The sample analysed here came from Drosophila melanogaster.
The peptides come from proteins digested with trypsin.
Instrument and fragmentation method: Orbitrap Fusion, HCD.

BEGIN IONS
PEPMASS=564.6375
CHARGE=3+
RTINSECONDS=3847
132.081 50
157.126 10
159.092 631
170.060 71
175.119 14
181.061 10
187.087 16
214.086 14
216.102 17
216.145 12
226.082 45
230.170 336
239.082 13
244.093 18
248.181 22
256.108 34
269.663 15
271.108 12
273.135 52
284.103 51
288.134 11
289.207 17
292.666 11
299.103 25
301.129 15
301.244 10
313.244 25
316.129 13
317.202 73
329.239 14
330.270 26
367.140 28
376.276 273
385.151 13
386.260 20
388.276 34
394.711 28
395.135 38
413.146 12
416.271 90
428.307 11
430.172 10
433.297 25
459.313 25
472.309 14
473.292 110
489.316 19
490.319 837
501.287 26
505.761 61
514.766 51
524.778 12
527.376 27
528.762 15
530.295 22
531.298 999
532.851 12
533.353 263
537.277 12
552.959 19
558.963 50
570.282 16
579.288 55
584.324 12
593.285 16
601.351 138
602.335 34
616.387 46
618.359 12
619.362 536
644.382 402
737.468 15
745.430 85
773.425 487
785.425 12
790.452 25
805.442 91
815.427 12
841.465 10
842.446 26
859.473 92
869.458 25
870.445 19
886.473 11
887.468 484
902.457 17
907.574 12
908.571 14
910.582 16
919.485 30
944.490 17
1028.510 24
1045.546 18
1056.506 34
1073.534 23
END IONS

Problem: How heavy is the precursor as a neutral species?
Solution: That works out to 1690.891 Da: (m/z − 1.00728) × 3.

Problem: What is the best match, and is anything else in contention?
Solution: (+229.16)-SVDIENWENK(+229.16)
Estimated confidence: confident, 99%
Competing matches: nothing close

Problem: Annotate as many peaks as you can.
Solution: imm W = 159.092; int(EN-H2O) = 226.082; cleaved tag = 230.170; int(EN) = 244.093; int(NW-CO) = 273.135; int(WE-CO) = 288.134; a(1) = 289.207; int(NW) = 301.129; int(WE) = 316.129; b(1) = 317.202; y(1) = 376.276; a(2) = 388.276; y(4)-NH3^2 = 394.711; b(2) = 416.271; int(ENW) = 430.172; y(2)-H2O = 472.309; y(2)-NH3 = 473.292; y(2) = 490.319; b(3) = 531.298; parent-NH3^3 = 558.963; y(3)-H2O = 601.351; y(3)-NH3 = 602.335; a(4) = 616.387; y(3) = 619.362; b(4) = 644.382; a(5) = 745.430; b(5) = 773.425; y(4) = 805.442; a(6) = 859.473; b(6)-H2O = 869.458; b(6)-NH3 = 870.445; b(6) = 887.468; y(5)-NH3 = 902.457; y(5) = 919.485

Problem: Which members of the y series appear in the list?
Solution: y1, y2, y3, y4 and y5.

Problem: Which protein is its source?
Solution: Cytochrome c oxidase assembly protein COX16 homolog, mitochondrial (Q29QH7), residues 80 to 89 (shared; other genes: 2).